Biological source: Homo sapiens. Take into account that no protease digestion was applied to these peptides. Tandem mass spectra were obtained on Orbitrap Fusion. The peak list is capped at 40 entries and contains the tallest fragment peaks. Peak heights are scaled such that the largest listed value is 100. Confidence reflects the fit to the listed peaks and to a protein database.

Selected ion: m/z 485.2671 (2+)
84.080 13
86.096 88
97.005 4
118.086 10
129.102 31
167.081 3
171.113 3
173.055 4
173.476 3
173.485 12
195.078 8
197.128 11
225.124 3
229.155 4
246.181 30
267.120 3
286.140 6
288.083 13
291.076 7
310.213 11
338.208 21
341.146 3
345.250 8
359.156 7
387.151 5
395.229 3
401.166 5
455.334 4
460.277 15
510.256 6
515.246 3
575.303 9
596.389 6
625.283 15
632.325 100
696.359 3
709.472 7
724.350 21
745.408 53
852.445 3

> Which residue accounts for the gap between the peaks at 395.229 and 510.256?
The step is 115.027; aspartate (D) has residue mass 115.027 and matches it.

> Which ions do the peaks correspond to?
K-NH3 immonium at 84.080, L/I immonium at 86.096, y1 at 118.086, internal-IG at 171.113, internal-GD at 173.055, a2 at 197.128, b2 at 225.124, y2-NH3 at 229.155, y2 at 246.181, internal-IGD at 286.140, internal-GDD at 288.083, a3 at 310.213, b3 at 338.208, y3 at 345.250, internal-GDDV at 387.151, b4 at 395.229, internal-IGDD at 401.166, y4 at 460.277, b5 at 510.256, y5 at 575.303, b6 at 625.283, y6 at 632.325, a7 at 696.359, b7 at 724.350, y7 at 745.408, b8 at 852.445

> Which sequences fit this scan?
[Gln->pyro-Glu]-QLIGDDVKV - 99%

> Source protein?
Vacuolar protein sorting-associated protein 29 (VPS29, Q9UBQ0), residues 166 to 174.

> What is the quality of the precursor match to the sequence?
That is an error of +1.8 ppm, since the calculated m/z is 485.2662.

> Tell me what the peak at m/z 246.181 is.
At m/z 246.181 the ion is y2, which denotes the last 2 residues (KV), charge 1+.